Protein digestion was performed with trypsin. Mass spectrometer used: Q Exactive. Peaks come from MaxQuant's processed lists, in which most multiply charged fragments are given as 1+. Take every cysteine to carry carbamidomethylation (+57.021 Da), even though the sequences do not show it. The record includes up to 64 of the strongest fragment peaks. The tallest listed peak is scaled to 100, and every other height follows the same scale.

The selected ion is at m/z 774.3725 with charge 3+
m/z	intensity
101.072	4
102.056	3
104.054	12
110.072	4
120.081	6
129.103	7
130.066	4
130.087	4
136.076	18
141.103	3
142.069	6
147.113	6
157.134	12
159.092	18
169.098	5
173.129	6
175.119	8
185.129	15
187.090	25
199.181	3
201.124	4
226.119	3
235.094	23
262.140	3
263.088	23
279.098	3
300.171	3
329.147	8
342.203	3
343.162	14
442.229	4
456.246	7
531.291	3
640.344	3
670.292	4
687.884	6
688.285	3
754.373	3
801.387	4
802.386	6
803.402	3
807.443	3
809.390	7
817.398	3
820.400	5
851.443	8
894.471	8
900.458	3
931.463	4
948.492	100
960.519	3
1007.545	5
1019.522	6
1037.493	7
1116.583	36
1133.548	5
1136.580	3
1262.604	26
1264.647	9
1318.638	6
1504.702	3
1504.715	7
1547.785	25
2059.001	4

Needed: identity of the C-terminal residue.
Lysine, K.

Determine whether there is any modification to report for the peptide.
Nope.

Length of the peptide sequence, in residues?
20 residues long.

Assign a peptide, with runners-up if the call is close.
MMVNDLLWSDPAPPNHQLDK [firm]

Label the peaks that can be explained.
imm Q 101.07
imm M 104.05
imm H 110.07
y1-H2O 129.10
y1-NH3 130.09
int PA-CO 141.10
y1 147.11
imm W 159.09
int PA 169.10
a2 235.09
y2 262.14
b2 263.09
int LW 300.17
int VND 329.15
int DLL 342.20
int NDL 343.16
int VNDL 442.23
int NDLL 456.25
y5 640.34
y6 754.37
b7 817.40
y7 851.44
y8-NH3 931.46
y8 948.49
y9 1019.52
y10 1116.58
y12 1318.64
y13 1504.72
y18 2059.00

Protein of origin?
Serine/threonine-protein phosphatase (Tb05.45E22.710, Q57Z11), residues 502 to 521.

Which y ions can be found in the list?
y1, y2, y5, y6, y7, y8, y9, y10, y12, y13 and y18.

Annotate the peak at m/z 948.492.
The ion y8 accounts for m/z 948.492: the last 8 residues (PPNHQLDK), charge 1+.